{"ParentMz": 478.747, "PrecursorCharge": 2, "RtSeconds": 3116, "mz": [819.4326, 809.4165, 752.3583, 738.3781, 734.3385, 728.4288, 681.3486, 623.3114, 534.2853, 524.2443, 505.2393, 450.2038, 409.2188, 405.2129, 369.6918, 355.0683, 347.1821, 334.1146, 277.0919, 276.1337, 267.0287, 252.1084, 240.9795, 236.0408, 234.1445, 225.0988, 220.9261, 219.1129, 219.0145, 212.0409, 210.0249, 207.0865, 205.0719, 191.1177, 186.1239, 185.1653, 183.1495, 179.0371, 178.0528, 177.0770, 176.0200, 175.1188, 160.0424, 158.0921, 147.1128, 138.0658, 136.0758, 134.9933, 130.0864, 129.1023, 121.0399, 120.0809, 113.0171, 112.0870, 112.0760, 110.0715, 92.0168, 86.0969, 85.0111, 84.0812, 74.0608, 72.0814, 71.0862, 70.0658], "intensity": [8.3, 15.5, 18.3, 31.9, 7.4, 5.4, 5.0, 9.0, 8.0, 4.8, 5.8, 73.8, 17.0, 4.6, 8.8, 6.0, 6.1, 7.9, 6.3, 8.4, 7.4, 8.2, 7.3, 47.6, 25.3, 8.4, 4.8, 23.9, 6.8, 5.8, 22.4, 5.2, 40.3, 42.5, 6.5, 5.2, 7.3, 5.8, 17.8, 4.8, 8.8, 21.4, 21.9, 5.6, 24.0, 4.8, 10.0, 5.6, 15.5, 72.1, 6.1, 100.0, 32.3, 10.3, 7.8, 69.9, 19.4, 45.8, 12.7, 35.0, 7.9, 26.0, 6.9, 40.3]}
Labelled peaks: y1 = 147.1128; y2 = 234.1445; y5 = 534.2853; y7 = 738.3781; y7++ = 369.6918; y8 = 809.4165; y8++ = 405.2129; b2 = 219.1129; b3 = 276.1337; y1-H2O = 129.1023; y1-NH3 = 130.0864; a2 = 191.1177; immonium K-NH3 = 84.0812; immonium F = 120.0809
Best candidate: FAGFGKDSK (prob. 99%)
Chemical formula: C44H65N11O13; Calculated mass: 955.4763 Da; Matched intensity: 35%; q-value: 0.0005

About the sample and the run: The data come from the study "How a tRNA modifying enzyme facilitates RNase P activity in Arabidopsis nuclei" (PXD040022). Sampled organism(s): Nicotiana benthamiana. Experimental condition: material: leaves; extract: immunoprecipitation. The protease here was trypsin. Which instrument? Q Exactive.